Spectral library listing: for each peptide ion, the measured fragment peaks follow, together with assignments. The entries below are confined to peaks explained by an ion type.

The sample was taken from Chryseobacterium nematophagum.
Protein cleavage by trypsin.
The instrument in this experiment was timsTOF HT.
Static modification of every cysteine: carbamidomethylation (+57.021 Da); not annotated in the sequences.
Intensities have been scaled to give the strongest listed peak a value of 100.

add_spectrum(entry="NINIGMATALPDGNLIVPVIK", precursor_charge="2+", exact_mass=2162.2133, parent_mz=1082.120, MZ=np.array([342.178,455.258,456.319,512.288,555.388,626.298,643.326,668.474,686.364,697.340,714.354,797.401,815.404,868.430,886.446,981.525,982.507,999.532,1164.698,1277.782,1348.817,1449.860,1520.906,1936.092,2163.231]), i=np.array([13,9,51,9,15,8,23,7,4,15,13,7,18,41,34,8,20,40,100,23,15,10,10,10,50]), ann=["b3","b4","y4","b5","y5","b6-NH3","b6","y6","a7","b7-NH3","b7","b8-H2O","b8","b9-H2O","b9","b10-H2O","b10-NH3","b10","y11","y12","y13","y14","y15","y19","p"])
Certainty: 0.99